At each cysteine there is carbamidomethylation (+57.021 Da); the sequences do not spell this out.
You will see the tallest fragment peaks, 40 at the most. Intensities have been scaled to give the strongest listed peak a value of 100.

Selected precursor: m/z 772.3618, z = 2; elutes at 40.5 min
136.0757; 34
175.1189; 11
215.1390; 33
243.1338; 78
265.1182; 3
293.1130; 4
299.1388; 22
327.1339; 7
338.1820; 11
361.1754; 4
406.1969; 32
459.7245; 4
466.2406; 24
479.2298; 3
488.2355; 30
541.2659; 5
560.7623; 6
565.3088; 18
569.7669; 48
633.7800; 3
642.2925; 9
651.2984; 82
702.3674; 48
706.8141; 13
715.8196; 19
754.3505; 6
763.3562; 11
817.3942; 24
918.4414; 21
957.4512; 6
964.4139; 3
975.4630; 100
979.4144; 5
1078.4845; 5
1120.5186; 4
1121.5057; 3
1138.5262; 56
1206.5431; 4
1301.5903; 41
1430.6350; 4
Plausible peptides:
* LEYYGTDHVQYR	99%
Mods: none | Calculated mass: 1542.7103 Da | Precursor error: -0.8 ppm | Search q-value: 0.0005 | Source protein: Lysozyme (Lp19_1202, A0A165RVQ5)
Assignments: 136.0757 -> Y immonium, 175.1189 -> y1, 215.1390 -> a2, 243.1338 -> b2, 265.1182 -> int(EY-CO), 293.1130 -> int(EY), 299.1388 -> int(YY-CO), 327.1339 -> int(YY), 338.1820 -> y2, 406.1969 -> b3, 459.7245 -> y7²⁺, 466.2406 -> y3, 479.2298 -> y8-H2O²⁺, 488.2355 -> y8²⁺, 560.7623 -> y9-H2O²⁺, 565.3088 -> y4, 569.7669 -> y9²⁺, 642.2925 -> y10-H2O²⁺, 651.2984 -> y10²⁺, 702.3674 -> y5, 706.8141 -> y11-H2O²⁺, 715.8196 -> y11²⁺, 763.3562 -> precursor-H2O²⁺, 817.3942 -> y6, 918.4414 -> y7, 957.4512 -> y8-H2O, 975.4630 -> y8, 979.4144 -> b8, 1078.4845 -> b9, 1120.5186 -> y9-H2O, 1121.5057 -> y9-NH3, 1138.5262 -> y9, 1206.5431 -> b10, 1301.5903 -> y10, 1430.6350 -> y11

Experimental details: Conditions of this sample: organism: Lactiplantibacillus plantarum; strain: PCM 2675; material: extracellular vesicles; medium: MRS agar. Proteins were proteolysed with trypsin. Instrument used: Q Exactive HF.